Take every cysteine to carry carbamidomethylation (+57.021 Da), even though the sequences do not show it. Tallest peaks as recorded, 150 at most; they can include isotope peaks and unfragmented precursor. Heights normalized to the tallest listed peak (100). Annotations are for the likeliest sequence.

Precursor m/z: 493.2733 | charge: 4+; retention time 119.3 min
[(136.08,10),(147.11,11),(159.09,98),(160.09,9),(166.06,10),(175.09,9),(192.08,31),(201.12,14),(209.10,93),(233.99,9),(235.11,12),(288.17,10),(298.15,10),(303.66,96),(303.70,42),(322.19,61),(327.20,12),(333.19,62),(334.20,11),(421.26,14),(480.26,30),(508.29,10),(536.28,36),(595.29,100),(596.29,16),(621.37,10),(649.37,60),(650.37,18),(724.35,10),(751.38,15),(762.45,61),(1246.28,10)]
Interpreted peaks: y1 at 147.11, y2 at 333.19, y3 at 480.26, y4 at 595.29, y4^2+ at 298.15, y6 at 751.38, b2 at 209.10, b3 at 322.19, b4 at 421.26, b5 at 536.28, b6 at 649.37, b7 at 762.45, a5 at 508.29, a6 at 621.37, int(VT) at 201.12, imm. W at 159.09, imm. W iso1 at 160.09, y2 iso1 at 334.20, y4 iso1 at 596.29, b6 iso1 at 650.37
Ranking:
- AHIVDLIKEVTGVDFWK	very strong
Molecular formula: C93H144N22O25; Mass error: -1.6 ppm; Bonds covered: 11 of 16; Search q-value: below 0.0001; Observed mass: 1969.064 Da

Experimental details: Sampled organism(s): Streptococcus mutans serotype C. The sample: material: cytoplasmic membrane; medium: Terleckyj defined medium; genotype: wild type. For digestion, trypsin was used. Spectra from Q Exactive HF.